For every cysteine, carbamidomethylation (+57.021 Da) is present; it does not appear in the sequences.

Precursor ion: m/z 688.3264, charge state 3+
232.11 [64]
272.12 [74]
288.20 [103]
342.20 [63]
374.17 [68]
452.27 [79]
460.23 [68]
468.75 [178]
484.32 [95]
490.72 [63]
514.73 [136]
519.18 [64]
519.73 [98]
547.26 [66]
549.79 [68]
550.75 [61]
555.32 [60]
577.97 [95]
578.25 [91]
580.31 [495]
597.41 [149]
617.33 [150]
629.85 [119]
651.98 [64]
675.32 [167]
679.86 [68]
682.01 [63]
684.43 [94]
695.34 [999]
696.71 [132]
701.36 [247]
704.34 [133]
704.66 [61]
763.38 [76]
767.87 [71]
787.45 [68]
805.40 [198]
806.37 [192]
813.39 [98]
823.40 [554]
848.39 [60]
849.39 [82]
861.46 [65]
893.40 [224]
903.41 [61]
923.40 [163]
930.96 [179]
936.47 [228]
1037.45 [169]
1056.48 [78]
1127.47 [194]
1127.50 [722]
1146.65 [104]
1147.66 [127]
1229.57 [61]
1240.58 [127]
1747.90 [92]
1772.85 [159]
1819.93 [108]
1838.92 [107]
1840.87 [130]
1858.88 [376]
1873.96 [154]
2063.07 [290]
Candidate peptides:
- GFSFVHMSYALQDEYLR | very strong
Chemical formula: C95H135N23O27S
Calculated mass: 2061.9618 Da
Error: -2.2 ppm
Intensity explained: 50%
Bonds covered: 10 of 16
Observed mass: 2061.957 Da
Assigned peaks:
- y2, 288.20
- y7-NH3++, 460.23
- y7++, 468.75
- b9-H2O++, 519.73
- y4, 580.31
- b6, 675.32
- y5, 695.34
- y6-H2O, 805.40
- b7, 806.37
- y6, 823.40
- b8, 893.40
- y7, 936.47
- b9, 1056.48
- b10, 1127.50
- b11, 1240.58
- y15-H2O, 1840.87
- y15, 1858.88
Likely interfering peptide: EVYGELSIPVLR (2+), giving y4 484.32, b5 578.25, y5 597.41, y10 1146.65

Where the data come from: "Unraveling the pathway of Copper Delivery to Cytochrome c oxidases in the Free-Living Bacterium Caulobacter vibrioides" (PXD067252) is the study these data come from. In terms of species, the sample is from Caulobacter vibrioides NA1000. Experimental condition: strain: NA1000; material: whole cells. The protease used was trypsin. Data acquired on timsTOF Pro.